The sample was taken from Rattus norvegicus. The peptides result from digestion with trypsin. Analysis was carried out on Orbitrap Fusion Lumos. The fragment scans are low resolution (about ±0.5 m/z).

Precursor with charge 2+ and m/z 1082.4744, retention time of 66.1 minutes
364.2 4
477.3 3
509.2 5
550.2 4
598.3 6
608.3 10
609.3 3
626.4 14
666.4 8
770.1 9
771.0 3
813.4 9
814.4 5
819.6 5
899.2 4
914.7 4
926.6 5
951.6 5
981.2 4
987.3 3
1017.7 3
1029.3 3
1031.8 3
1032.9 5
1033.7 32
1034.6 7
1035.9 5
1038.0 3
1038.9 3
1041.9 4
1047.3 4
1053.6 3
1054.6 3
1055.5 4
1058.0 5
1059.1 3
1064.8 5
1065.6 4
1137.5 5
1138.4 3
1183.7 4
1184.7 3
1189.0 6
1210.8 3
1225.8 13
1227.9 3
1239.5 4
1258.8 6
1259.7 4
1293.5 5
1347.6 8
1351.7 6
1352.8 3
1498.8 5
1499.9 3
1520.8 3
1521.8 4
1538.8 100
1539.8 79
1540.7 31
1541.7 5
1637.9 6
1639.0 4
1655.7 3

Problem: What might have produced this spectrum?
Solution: MMTYVPEEEQLFSSQGC[+57.0215]K
Est. probability: 0.99

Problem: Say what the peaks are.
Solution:
| m/z | ion |
|---|---|
| 509.2 | b_4-H2O |
| 598.3 | a_5 |
| 608.3 | b_5-H2O |
| 626.4 | b_5 |
| 666.4 | y_6 |
| 770.1 | y_13^2+ |
| 813.4 | y_7 |
| 814.4 | y_7 M+1 |
| 819.6 | y_14^2+ |
| 926.6 | y_8 |
| 951.6 | y_16^2+ |
| 1054.6 | y_9 |
| 1183.7 | y_10 |
| 1184.7 | y_10 M+1 |
| 1351.7 | b_11 |
| 1352.8 | b_11 M+1 |
| 1498.8 | b_12 |
| 1499.9 | b_12 M+1 |
| 1520.8 | y_13-H2O |
| 1521.8 | y_13-NH3 |
| 1538.8 | y_13 |
| 1539.8 | y_13 M+1 |
| 1637.9 | y_14 |
| 1639.0 | y_14 M+1 |